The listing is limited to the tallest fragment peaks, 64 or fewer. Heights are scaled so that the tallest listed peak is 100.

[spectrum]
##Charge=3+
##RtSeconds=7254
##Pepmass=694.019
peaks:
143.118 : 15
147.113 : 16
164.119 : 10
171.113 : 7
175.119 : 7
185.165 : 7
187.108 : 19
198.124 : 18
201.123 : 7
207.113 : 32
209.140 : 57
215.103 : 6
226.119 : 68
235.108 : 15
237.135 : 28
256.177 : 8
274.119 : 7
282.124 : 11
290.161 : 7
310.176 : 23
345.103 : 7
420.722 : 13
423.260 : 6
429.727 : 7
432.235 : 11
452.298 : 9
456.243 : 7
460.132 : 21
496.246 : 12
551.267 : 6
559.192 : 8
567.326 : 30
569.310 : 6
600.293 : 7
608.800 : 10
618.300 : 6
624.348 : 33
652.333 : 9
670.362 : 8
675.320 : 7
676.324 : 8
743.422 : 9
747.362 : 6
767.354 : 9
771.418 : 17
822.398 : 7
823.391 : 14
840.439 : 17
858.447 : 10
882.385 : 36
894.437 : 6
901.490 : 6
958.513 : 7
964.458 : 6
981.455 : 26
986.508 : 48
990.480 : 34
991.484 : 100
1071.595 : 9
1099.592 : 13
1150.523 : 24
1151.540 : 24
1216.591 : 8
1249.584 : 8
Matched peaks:
147.113	y(1)
256.177	b(2)
310.176	y(2)
345.103	internal DDN
420.722	b(8)-18^2
423.260	y(3)
429.727	b(8)^2
452.298	b(4)
456.243	b(9)-18^2
460.132	internal DDND
567.326	b(5)
624.348	b(6)
652.333	y(5)
743.422	a(7)
767.354	y(6)
771.418	b(7)
840.439	b(8)-18
858.447	b(8)
882.385	y(7)
958.513	a(10)
981.455	y(8)
986.508	b(10)
1071.595	a(11)
1099.592	b(11)
First choice: RVPVDGFSAGLVDDNDIYK - 0.99
Calculated mass: 2079.0273 Da; Intensity explained: 37%; Backbone bonds with an ion: 14 of 18; Protein: Probable ubiquitin-conjugating enzyme E2 7 (ubc-7, P34477); Residues: 17-35; Species: Caenorhabditis elegans

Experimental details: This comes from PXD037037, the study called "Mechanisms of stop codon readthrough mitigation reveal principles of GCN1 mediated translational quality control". The study covers Caenorhabditis elegans and Homo sapiens. The peptides result from digestion with trypsin. Spectra from Q Exactive HF, fragmentation method HCD.